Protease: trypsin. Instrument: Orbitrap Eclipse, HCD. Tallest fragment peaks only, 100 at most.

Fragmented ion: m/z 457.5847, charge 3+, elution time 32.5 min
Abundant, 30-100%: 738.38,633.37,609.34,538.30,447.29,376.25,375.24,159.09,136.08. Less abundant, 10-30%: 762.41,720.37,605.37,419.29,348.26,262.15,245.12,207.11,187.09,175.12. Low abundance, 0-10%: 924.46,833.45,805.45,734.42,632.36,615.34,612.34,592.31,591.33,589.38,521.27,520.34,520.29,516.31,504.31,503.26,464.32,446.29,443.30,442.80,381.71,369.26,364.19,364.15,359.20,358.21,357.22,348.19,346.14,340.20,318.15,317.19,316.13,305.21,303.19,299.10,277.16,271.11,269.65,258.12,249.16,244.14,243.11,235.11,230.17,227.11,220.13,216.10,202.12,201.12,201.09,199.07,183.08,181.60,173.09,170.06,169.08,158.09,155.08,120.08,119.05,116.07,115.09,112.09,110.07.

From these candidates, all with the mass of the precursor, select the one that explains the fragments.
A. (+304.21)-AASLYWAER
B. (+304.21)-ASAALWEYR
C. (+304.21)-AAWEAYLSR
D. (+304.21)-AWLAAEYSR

Choice C, (+304.21)-AAWEAYLSR.

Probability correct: 99%
Peak assignments:
imm. R-NH3: 112.09
imm. Y: 136.08
y1-NH3: 158.09
imm. W: 159.09
internal-EA-CO: 173.09
y1: 175.12
internal-EA-H2O: 183.08
internal-EA: 201.09
internal-LS: 201.12
internal-AY-CO: 207.11
internal-AY: 235.11
y2-H2O: 244.14
y2-NH3: 245.12
internal-YL-CO: 249.16
internal-AW: 258.12
y2: 262.15
y4(2+): 269.65
internal-YL: 277.16
cleaved tag: 305.21
internal-WE: 316.13
internal-EAY-H2O: 346.14
internal-AYL: 348.19
a1: 348.26
y3-H2O: 357.22
y3-NH3: 358.21
internal-EAY: 364.15
internal-YLS: 364.19
y3: 375.24
b1: 376.25
a2: 419.29
b2: 447.29
y4-H2O: 520.29
y4-NH3: 521.27
y4: 538.30
y5-H2O: 591.33
y5-NH3: 592.31
a3: 605.37
y5: 609.34
b3: 633.37
y6-H2O: 720.37
a4: 734.42
y6: 738.38
b4: 762.41
a5: 805.45
b5: 833.45
y7: 924.46